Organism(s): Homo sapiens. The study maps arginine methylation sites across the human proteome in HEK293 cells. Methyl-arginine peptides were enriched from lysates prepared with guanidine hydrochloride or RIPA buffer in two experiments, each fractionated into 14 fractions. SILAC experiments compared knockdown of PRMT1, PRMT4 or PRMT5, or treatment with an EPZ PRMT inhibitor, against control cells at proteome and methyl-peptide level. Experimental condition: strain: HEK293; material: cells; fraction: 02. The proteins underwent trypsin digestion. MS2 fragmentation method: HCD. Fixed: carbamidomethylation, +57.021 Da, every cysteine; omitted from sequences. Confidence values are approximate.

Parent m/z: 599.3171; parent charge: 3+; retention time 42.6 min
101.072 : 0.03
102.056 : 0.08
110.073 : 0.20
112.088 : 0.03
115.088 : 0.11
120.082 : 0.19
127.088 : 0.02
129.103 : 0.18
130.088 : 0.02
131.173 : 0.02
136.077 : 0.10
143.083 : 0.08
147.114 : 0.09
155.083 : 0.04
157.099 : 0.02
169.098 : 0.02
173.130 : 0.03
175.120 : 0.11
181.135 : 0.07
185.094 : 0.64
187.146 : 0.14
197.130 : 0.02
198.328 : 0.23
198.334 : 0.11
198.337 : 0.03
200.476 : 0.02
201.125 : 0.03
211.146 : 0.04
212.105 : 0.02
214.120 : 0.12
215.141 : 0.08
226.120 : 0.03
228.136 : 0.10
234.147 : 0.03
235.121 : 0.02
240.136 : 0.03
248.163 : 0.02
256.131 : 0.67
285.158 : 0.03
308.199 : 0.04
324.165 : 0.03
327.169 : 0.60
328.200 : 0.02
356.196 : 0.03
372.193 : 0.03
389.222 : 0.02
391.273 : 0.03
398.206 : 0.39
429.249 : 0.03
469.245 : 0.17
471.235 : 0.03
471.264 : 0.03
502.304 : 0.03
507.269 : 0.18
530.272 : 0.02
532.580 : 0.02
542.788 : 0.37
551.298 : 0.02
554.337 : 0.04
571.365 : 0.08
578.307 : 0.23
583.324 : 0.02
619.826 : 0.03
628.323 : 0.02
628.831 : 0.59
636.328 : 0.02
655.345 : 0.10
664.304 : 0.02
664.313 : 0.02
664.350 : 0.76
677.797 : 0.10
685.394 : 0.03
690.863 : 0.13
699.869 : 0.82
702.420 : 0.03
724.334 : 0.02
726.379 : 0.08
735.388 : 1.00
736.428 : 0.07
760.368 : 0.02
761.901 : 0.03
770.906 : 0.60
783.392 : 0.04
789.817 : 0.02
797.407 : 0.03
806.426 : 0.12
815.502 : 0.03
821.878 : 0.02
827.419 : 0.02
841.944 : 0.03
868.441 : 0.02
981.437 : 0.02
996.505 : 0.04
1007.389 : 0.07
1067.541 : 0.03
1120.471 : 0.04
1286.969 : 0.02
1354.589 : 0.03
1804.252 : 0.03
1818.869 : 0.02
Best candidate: (+42.01)-AAAAAAALESWQAAAPRK
Confidence in the match: high
Next best: none found
Chemical formula: C79H126N24O24; Intensity explained: 61%; Bond coverage: 8 of 17; Species: Homo sapiens; Order not fixed by the main ion series: L8-R17
Labelled peaks: 130.088 [y_1-NH3], 147.114 [y_1], 157.099 [a_2], 185.094 [b_2], 228.136 [a_3], 256.131 [b_3], 327.169 [b_4], 398.206 [b_5], 469.245 [b_6], 619.826 [y_11-H2O^2], 628.831 [y_11^2], 655.345 [y_12-H2O^2], 664.350 [y_12^2], 690.863 [y_13-H2O^2], 699.869 [y_13^2], 726.379 [y_14-H2O^2], 735.388 [y_14^2], 761.901 [y_15-H2O^2], 770.906 [y_15^2], 797.407 [y_16-H2O^2], 806.426 [y_16^2], 841.944 [y_17^2]